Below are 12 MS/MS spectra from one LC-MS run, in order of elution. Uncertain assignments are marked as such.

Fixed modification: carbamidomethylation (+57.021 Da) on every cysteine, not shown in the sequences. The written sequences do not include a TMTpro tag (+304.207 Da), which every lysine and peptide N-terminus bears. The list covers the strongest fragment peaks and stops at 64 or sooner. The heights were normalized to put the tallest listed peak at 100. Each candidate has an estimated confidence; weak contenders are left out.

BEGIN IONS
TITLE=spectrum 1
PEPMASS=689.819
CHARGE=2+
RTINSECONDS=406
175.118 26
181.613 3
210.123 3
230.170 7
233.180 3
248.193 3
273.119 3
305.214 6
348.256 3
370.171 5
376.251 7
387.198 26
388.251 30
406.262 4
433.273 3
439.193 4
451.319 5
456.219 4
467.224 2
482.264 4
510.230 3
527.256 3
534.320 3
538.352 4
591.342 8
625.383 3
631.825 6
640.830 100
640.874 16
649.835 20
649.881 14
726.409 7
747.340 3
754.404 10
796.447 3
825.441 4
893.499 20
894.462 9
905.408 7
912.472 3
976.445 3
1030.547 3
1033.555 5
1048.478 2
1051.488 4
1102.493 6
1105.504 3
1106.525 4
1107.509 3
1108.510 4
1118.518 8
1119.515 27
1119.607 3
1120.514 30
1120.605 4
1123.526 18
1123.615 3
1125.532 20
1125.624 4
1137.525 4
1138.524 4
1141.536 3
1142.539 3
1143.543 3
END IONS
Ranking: {"AGTGYAS(+79.97)PDR": "very strong, 99%"}
Formula: C49[13C]7H89N14[15N]2O22P | Explained intensity: 42% | Protein: WD repeat-containing protein 62 (WDR62, O43379) | Residues the ladder does not order: P8-D9
Peak annotations: 175.118 (y1) | 273.119 (y2-NH3) | 305.214 (tag ion) | 348.256 (a1) | 370.171 (y3-NH3) | 376.251 (b1) | 387.198 (y3) | 433.273 (b2) | 456.219 (y4-H3PO4) | 527.256 (y5-H3PO4) | 534.320 (b3) | 591.342 (b4) | 640.830 (precursor-H3PO4²⁺) | 726.409 (a5) | 747.340 (y7-H3PO4) | 754.404 (b5) | 825.441 (b6) | 894.462 (b7-H3PO4) | 905.408 (y9-H3PO4)

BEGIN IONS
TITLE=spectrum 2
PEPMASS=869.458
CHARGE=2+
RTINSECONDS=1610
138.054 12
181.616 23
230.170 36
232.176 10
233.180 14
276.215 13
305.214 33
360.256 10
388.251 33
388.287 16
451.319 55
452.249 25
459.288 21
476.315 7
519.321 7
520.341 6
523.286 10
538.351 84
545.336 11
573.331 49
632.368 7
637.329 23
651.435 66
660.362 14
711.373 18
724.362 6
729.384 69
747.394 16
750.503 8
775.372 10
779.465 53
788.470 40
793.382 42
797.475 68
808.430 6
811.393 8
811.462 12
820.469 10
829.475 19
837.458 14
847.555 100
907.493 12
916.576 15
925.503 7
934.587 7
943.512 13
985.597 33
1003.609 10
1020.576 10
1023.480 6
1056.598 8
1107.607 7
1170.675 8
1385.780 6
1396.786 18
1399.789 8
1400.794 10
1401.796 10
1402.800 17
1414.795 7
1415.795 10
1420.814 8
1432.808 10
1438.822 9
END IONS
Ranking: {"M(+15.99)ANSS(+79.97)PVLSK": "strong, 90%", "M(+15.99)ANS(+79.97)SPVLSK": "very weak, 5%"}
The site of the modification is ambiguous.
Formula: C59[13C]14H127N14[15N]4O25PS | Explained intensity: 45% | Protein: Pre-mRNA-splicing factor CWC25 homolog (CWC25, Q9NXE8) | Residues the ladder does not order: none
Peak annotations under the best match: 305.214 (tag ion) | 451.319 (y1) | 452.249 (b1) | 459.288 (b2-CH4SO) | 520.341 (y2-H2O) | 523.286 (b2) | 538.351 (y2) | 573.331 (b3-CH4SO) | 637.329 (b3) | 651.435 (y3) | 660.362 (b4-CH4SO) | 724.362 (b4) | 750.503 (y4) | 793.382 (b5-H3PO4) | 820.469 (precursor-H3PO4²⁺) | 837.458 (precursor-CH4SO²⁺) | 847.555 (y5) | 916.576 (y6-H3PO4) | 1003.609 (y7-H3PO4) | 1023.480 (b7-CH4SO)

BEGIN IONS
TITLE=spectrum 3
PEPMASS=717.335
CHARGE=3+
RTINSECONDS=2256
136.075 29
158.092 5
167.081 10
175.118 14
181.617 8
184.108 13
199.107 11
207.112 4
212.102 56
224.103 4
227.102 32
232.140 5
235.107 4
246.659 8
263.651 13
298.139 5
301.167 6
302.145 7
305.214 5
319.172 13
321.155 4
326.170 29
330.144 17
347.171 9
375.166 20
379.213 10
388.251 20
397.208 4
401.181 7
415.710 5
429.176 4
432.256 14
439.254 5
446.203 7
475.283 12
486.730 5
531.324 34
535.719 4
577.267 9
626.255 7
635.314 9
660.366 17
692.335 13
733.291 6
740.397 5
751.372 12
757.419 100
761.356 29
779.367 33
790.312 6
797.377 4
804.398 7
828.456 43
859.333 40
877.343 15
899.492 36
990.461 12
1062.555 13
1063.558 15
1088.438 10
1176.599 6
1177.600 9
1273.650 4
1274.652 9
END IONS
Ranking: {"T(+79.97)SCGSPNYAAPEVISGR": "moderate, 80%", "TS(+79.97)CGSPNYAAPEVISGR": "very weak, 20%"}
The site of the modification is ambiguous.
Peak annotations under the best match: 136.075 (imm. Y) | 158.092 (y1-NH3) | 175.118 (y1) | 184.108 (internal PN-CO) | 199.107 (internal PE-CO) | 207.112 (internal YA-CO) | 212.102 (internal PN) | 227.102 (internal PE) | 232.140 (y2) | 235.107 (internal YA) | 298.139 (internal APE) | 302.145 (y3-NH3) | 305.214 (tag ion) | 319.172 (y3) | 326.170 (internal PEV) | 375.166 (internal PNY) | 379.213 (y7²⁺) | 397.208 (internal APEV) | 432.256 (y4) | 439.254 (internal PEVI) | 446.203 (internal PNYA) | 475.283 (b2-H3PO4) | 531.324 (y5) | 635.314 (b3-H3PO4) | 660.366 (y6) | 692.335 (b4-H3PO4) | 733.291 (b3) | 740.397 (y7-NH3) | 757.419 (y7) | 779.367 (b5-H3PO4) | 790.312 (b4) | 828.456 (y8) | 859.333 (b5-H2O) | 877.343 (b5) | 899.492 (y9) | 990.461 (b7-H3PO4) | 1062.555 (y10) | 1063.558 (y10 13C) | 1088.438 (b7) | 1176.599 (y11) | 1177.600 (y11 13C) | 1273.650 (y12)

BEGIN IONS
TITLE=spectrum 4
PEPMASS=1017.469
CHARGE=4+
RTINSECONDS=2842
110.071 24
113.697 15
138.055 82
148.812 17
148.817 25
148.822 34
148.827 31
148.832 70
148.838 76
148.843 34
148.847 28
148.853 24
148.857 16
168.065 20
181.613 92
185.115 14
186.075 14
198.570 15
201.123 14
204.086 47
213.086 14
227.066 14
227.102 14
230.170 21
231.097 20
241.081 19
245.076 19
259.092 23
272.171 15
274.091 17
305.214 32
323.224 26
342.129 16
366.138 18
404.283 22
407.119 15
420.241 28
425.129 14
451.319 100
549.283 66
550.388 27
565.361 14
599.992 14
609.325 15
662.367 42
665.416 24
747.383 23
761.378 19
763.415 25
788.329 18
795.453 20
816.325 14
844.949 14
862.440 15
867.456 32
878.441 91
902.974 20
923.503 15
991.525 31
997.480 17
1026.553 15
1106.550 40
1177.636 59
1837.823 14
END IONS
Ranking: {"DELTDLDQSNVTEET(+79.97)PEGEEHHPVADTENK": "weak, 50%", "DELTDLDQS(+79.97)NVTEETPEGEEHHPVADTENK": "very weak, 30%", "DELTDLDQSNVT(+79.97)EETPEGEEHHPVADTENK": "very weak, 10%"}
The site of the modification is ambiguous.
Protein: Isoform 3 of SERPINE1 mRNA-binding protein 1 (SERBP1, Q8NC51-3)
Peak annotations under the best match: 110.071 (imm. H) | 305.214 (tag ion) | 420.241 (b1) | 451.319 (y1) | 549.283 (b2) | 565.361 (y2) | 662.367 (b3) | 763.415 (b4) | 795.453 (y4) | 878.441 (b5) | 991.525 (b6) | 1106.550 (b7) | 1177.636 (y8)

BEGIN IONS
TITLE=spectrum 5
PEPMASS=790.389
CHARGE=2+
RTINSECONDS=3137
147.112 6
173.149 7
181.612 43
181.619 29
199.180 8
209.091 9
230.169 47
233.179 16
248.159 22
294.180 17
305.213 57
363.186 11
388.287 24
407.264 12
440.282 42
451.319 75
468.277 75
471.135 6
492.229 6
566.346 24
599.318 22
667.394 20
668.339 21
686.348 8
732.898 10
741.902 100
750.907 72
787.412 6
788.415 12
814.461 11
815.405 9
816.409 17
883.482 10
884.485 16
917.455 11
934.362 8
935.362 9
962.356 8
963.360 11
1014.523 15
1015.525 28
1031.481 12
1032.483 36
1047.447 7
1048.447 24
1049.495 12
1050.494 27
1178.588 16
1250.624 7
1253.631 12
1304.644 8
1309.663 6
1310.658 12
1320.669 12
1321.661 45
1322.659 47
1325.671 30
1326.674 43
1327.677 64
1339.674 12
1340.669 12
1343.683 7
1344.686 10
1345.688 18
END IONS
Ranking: {"YMS(+79.97)FTDK": "very strong, 99%"}
Formula: C56[13C]14H109N10[15N]4O22PS | Explained intensity: 27% | Protein: Serine/threonine-protein kinase PAK 1 (PAK1, Q13153) | Residues the ladder does not order: none
Peak annotations: 305.213 (tag ion) | 440.282 (a1) | 451.319 (y1) | 468.277 (b1) | 566.346 (y2) | 599.318 (b2) | 667.394 (y3) | 668.339 (b3-H3PO4) | 814.461 (y4) | 815.405 (b4-H3PO4) | 883.482 (y5-H3PO4) | 1014.523 (y6-H3PO4) | 1031.481 (b6-H3PO4)

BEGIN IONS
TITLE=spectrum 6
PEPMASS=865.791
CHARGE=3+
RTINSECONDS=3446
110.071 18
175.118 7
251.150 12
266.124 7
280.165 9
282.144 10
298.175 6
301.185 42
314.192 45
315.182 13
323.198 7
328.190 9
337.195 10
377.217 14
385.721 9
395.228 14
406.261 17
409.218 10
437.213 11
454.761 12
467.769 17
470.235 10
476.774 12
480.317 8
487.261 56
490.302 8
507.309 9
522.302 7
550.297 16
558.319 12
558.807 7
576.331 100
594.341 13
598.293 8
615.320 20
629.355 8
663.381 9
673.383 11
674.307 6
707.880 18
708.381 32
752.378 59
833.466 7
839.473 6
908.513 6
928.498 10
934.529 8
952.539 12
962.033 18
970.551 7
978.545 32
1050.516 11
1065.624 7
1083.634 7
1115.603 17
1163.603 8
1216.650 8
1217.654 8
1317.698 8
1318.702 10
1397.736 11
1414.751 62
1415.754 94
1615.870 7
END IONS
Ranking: {"TTS(+79.97)PPLSIPTTHLIHQPAGSR": "very strong, 98%"}
Formula: C105[13C]7H185N30[15N]2O36P | Explained intensity: 65% | Protein: Rho GTPase-activating protein 21 (ARHGAP21, Q5T5U3) | Residues the ladder does not order: P4-I8, P17-S20
Peak annotations: 110.071 (imm. H) | 175.118 (y1) | 251.150 (internal HL) | 266.124 (internal HQ) | 280.165 (internal PLS-H2O) | 298.175 (internal PLS) | 395.228 (internal PPLS) | 406.261 (b1) | 437.213 (internal PTTH) | 470.235 (y5-NH3) | 487.261 (y5) | 507.309 (b2) | 550.297 (internal PTTHL) | 576.331 (b3-H3PO4) | 598.293 (y6-NH3) | 615.320 (y6) | 663.381 (internal PTTHLI) | 673.383 (b4-H3PO4) | 674.307 (b3) | 707.880 (y13²⁺) | 752.378 (y7) | 970.551 (b7-H3PO4) | 978.545 (y9) | 1050.516 (b7-H2O) | 1083.634 (b8-H3PO4) | 1115.603 (y10) | 1163.603 (b8-H2O) | 1216.650 (y11) | 1217.654 (y11 13C) | 1317.698 (y12) | 1318.702 (y12 13C) | 1397.736 (y13-NH3) | 1414.751 (y13) | 1415.754 (y13 13C)

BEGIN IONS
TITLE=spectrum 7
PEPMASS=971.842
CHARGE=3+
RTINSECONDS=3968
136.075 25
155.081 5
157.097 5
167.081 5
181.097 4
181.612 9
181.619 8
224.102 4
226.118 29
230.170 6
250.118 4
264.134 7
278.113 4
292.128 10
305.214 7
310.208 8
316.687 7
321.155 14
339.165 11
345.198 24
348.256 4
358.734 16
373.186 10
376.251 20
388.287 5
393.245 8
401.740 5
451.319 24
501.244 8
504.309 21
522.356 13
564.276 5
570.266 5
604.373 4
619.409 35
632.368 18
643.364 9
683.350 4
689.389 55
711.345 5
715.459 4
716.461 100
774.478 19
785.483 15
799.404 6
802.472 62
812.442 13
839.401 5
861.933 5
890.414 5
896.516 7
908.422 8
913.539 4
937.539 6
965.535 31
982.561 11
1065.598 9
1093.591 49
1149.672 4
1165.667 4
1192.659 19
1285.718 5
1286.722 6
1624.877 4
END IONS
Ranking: {"AQQGLYQVPGPSPQFQS(+79.97)PPAK": "very strong, 99%"}
Formula: C117[13C]14H204N29[15N]4O39P | Explained intensity: 80% | Protein: Breast cancer anti-estrogen resistance protein 1 (BCAR1, P56945) | Residues the ladder does not order: P9-S17
Peak annotations: 136.075 (imm. Y) | 155.081 (internal PG) | 226.118 (internal PQ) | 264.134 (internal YQ-CO) | 292.128 (internal YQ) | 305.214 (tag ion) | 310.208 (y3²⁺) | 339.165 (internal PGPS) | 348.256 (a1) | 358.734 (y4²⁺) | 373.186 (internal PQF) | 376.251 (b1) | 393.245 (y5-H3PO4²⁺) | 451.319 (y1) | 501.244 (internal PQFQ) | 504.309 (b2) | 522.356 (y2) | 564.276 (internal PGPSPQ) | 604.373 (a3) | 619.409 (y3) | 632.368 (b3) | 643.364 (y9-H3PO4²⁺) | 683.350 (y9-H2O²⁺) | 689.389 (b4) | 716.461 (y4) | 774.478 (a5) | 785.483 (y5-H3PO4) | 802.472 (b5) | 812.442 (y13-H3PO4²⁺) | 913.539 (y6-H3PO4) | 937.539 (a6) | 965.535 (b6) | 1065.598 (a7) | 1093.591 (b7) | 1192.659 (b8) | 1285.718 (y9-H3PO4) | 1286.722 (y9-H3PO4 13C)

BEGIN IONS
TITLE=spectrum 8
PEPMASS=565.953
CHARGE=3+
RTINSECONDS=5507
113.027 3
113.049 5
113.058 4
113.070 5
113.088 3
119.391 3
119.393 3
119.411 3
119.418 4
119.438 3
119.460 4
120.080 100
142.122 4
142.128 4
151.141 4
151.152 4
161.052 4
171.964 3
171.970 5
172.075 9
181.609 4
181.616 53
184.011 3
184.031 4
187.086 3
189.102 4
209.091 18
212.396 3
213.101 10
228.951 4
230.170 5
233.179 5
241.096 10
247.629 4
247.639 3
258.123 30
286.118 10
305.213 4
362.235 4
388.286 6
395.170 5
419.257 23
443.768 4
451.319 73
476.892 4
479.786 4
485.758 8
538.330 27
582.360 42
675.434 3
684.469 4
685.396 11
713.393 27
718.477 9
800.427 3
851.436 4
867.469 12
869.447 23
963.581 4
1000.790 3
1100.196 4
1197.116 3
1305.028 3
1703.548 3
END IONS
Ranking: {"GGFFSS(+79.97)FMK": "strong, 90%", "GGFFS(+79.97)SFMK": "very weak, 10%"}
The site of the modification is ambiguous.
Formula: C64[13C]14H117N12[15N]4O21PS | Explained intensity: 50% | Protein: Tyrosine-protein kinase ABL2 (ABL2, P42684) | Residues the ladder does not order: S6-F7
Peak annotations under the best match: 120.080 (imm. F) | 305.213 (tag ion) | 362.235 (b1) | 419.257 (b2) | 451.319 (y1) | 538.330 (a3) | 582.360 (y2) | 685.396 (a4) | 713.393 (b4) | 800.427 (b5) | 869.447 (b6-H3PO4)

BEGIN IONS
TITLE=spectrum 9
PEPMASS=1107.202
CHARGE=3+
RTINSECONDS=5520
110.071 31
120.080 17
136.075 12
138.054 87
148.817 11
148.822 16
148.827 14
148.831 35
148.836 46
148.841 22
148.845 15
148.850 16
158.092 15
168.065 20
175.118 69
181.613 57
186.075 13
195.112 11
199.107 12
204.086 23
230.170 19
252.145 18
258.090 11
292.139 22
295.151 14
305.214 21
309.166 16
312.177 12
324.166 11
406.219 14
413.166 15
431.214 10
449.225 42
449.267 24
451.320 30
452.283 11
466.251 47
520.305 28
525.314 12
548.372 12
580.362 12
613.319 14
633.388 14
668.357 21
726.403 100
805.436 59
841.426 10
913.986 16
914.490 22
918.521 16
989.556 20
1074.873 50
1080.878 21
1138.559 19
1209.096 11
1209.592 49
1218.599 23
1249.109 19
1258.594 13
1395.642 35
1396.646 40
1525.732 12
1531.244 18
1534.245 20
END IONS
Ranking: {"GSALGDLAPSRPPSFS(+79.97)PCPAEDLFPGHR": "moderate, 70%", "GSALGDLAPS(+79.97)RPPSFSPCPAEDLFPGHR": "very weak, 20%", "GSALGDLAPSRPPS(+79.97)FSPCPAEDLFPGHR": "very weak, 5%"}
The site of the modification is ambiguous.
Protein: Leucine-rich repeat and calponin homology domain-containing protein 4 (LRCH4, O75427)
Peak annotations under the best match: 110.071 (imm. H) | 120.080 (imm. F) | 158.092 (y1-NH3) | 175.118 (y1) | 292.139 (internal PGH) | 295.151 (y2-NH3) | 305.214 (tag ion) | 312.177 (y2) | 413.166 (internal PAED) | 449.225 (y4-NH3) | 449.267 (b2) | 466.251 (y4) | 520.305 (b3) | 613.319 (y5) | 633.388 (b4) | 726.403 (y6) | 805.436 (b6) | 841.426 (y7) | 913.986 (b16-H3PO4²⁺) | 914.490 (b16-H3PO4²⁺ 13C) | 918.521 (b7) | 989.556 (b8) | 1138.559 (y10) | 1209.096 (y22-H3PO4²⁺) | 1395.642 (y12) | 1396.646 (y12 13C)

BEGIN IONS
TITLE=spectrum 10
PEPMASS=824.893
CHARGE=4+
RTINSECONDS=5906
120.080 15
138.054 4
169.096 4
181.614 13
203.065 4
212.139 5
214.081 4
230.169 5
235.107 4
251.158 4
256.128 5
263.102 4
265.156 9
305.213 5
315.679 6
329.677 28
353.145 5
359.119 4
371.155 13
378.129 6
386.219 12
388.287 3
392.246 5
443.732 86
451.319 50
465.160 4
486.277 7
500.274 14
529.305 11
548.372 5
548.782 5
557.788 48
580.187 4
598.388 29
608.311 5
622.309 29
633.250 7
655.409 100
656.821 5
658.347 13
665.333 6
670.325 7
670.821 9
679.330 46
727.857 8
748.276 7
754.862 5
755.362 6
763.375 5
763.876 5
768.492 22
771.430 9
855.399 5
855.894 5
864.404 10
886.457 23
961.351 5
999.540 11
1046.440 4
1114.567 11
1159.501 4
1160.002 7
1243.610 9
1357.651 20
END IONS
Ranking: {"SHELDIDENPASDFDDS(+79.97)GSLLGFK": "weak, 40%", "SHELDIDENPAS(+79.97)DFDDSGSLLGFK": "very weak, 35%", "SHELDIDENPASDFDDSGS(+79.97)LLGFK": "very weak, 25%"}
The site of the modification is ambiguous.
Protein: Trimethylguanosine synthase (TGS1, Q96RS0)
Peak annotations under the best match: 120.080 (imm. F) | 169.096 (internal PA) | 203.065 (internal SD) | 235.107 (internal DF-CO) | 256.128 (internal PAS) | 263.102 (internal DF) | 265.156 (b2²⁺) | 305.213 (tag ion) | 329.677 (b3²⁺) | 359.119 (internal DEN) | 371.155 (internal PASD) | 378.129 (internal DFD) | 386.219 (b4²⁺) | 392.246 (b1) | 443.732 (b5²⁺) | 451.319 (y1) | 465.160 (internal SDFD) | 500.274 (b6²⁺) | 529.305 (b2) | 548.782 (b7-H2O²⁺) | 557.788 (b7²⁺) | 598.388 (y2) | 622.309 (b8²⁺) | 633.250 (internal PASDFD) | 655.409 (y3) | 658.347 (b3) | 670.325 (b9-H2O²⁺) | 670.821 (b9-NH3²⁺) | 679.330 (b9²⁺) | 727.857 (b10²⁺) | 754.862 (b11-NH3²⁺) | 755.362 (b11-NH3²⁺ 13C) | 763.375 (b11²⁺) | 763.876 (b11²⁺ 13C) | 768.492 (y4) | 771.430 (b4) | 855.399 (b13-H2O²⁺) | 855.894 (b13-NH3²⁺) | 864.404 (b13²⁺) | 886.457 (b5) | 999.540 (b6) | 1114.567 (b7) | 1159.501 (b19-H3PO4²⁺) | 1160.002 (b19-H3PO4²⁺ 13C) | 1243.610 (b8) | 1357.651 (b9)

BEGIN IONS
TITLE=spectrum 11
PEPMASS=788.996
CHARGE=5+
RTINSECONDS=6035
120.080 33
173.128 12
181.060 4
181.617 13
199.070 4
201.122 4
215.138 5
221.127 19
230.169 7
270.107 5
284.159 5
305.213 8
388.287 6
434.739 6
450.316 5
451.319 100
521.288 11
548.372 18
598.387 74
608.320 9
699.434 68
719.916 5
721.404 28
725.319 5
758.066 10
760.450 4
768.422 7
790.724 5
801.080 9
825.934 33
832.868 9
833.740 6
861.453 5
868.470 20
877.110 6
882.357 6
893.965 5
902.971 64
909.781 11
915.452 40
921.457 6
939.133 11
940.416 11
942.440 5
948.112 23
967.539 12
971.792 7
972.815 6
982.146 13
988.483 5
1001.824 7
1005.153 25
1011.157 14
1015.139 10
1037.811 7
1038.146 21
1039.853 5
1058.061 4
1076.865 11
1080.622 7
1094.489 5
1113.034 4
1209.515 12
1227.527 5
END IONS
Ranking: {"TDSLFVLPSRDDAT(+79.97)PVRDEPMDAESITFK": "very strong, 98%"}
Formula: C157[13C]14H273N38[15N]4O59PS | Explained intensity: 58% | Protein: E3 ubiquitin-protein ligase RBBP6 (RBBP6, Q7Z6E9) | Residues the ladder does not order: T1-D2, P8-D11, T14-D18, P20-D22, E24-I26
Peak annotations: 120.080 (imm. F) | 173.128 (internal SL-CO) | 201.122 (internal SL) | 215.138 (internal IT) | 305.213 (tag ion) | 451.319 (y1) | 521.288 (b2) | 598.387 (y2) | 608.320 (b3) | 699.434 (y3) | 721.404 (b4) | 768.422 (b11²⁺) | 790.724 (b18³⁺) | 825.934 (b12²⁺) | 833.740 (b19³⁺) | 861.453 (b13²⁺) | 868.470 (b5) | 902.971 (b14-H3PO4²⁺) | 948.112 (b22³⁺) | 967.539 (b6) | 971.792 (b23³⁺) | 1080.622 (b7)

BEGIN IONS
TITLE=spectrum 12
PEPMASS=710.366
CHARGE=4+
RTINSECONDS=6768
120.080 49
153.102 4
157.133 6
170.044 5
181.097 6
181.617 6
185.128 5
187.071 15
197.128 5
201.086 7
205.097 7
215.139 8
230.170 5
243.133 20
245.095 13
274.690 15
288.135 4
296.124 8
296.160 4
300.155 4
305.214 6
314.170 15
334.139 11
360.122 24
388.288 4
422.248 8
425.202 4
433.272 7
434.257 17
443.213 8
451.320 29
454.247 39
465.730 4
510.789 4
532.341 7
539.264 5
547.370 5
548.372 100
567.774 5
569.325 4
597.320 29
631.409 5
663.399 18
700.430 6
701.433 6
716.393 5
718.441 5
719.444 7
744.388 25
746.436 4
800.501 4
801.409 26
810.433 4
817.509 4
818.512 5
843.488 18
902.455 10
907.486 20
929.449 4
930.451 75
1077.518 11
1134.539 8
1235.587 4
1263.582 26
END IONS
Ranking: {"EYFGEFGEIEAIELPM(+15.99)DPK": "very strong, 99%"}
Formula: C118[13C]14H198N22[15N]4O40S | Explained intensity: 84% | Protein: Heterogeneous nuclear ribonucleoprotein A/B (HNRNPAB, Q99729) | Residues the ladder does not order: I9-E13
Peak annotations: 120.080 (imm. F) | 157.133 (internal AI-CO) | 185.128 (internal AI) | 187.071 (internal GE) | 201.086 (internal EA) | 205.097 (internal FG) | 215.139 (internal EI-CO) | 243.133 (internal EI) | 245.095 (internal PM(+15.99)) | 274.690 (y2²⁺) | 296.160 (internal IEA-H2O) | 300.155 (internal GEI) | 305.214 (tag ion) | 314.170 (internal IEA) | 334.139 (internal FGE) | 360.122 (internal PM(+15.99)D) | 422.248 (y5-CH4SO²⁺) | 434.257 (b1) | 443.213 (internal EIEA) | 451.320 (y1) | 454.247 (y5²⁺) | 510.789 (y6²⁺) | 548.372 (y2) | 569.325 (a2) | 597.320 (b2) | 663.399 (y3) | 716.393 (a3) | 744.388 (b3) | 746.436 (y4-CH4SO) | 801.409 (b4) | 810.433 (y4) | 843.488 (y5-CH4SO) | 902.455 (a5) | 907.486 (y5) | 930.451 (b5) | 1077.518 (b6) | 1134.539 (b7) | 1235.587 (a8) | 1263.582 (b8)

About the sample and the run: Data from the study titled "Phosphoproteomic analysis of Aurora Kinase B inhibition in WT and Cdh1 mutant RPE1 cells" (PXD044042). Biological source: Homo sapiens. Digestion: trypsin. Spectra were recorded on Orbitrap Eclipse using HCD fragmentation.